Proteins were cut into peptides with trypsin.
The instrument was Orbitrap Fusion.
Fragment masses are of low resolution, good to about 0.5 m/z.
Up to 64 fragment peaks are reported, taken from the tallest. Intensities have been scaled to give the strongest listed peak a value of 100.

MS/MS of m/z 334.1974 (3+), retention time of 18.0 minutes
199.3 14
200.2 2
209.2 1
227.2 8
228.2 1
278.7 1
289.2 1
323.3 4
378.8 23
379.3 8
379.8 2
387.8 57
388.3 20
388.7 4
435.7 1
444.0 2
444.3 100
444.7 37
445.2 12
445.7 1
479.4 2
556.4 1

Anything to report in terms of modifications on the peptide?
No reportable modification.

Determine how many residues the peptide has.
The peptide is 8 residues long.

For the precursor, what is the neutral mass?
From (m/z − 1.00728) × 3 we get 999.570 Da.

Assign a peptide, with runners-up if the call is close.
ILELDKNR
Confidence in the match: 0.99

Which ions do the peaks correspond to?
323.3  y5++
387.8  y6++
444.3  y7++
227.2  b2+
378.8  y6-H2O++
199.3  a2+

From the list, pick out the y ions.
y5, y6 and y7.

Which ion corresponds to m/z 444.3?
Ion: y7++. m/z: 444.3. Corresponds to the last 7 residues (LELDKNR), charge 2+.

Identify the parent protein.
Small ribosomal subunit protein bS1 (Blon_1754, B7GSZ9, Bifidobacterium longum), residues 173 to 180.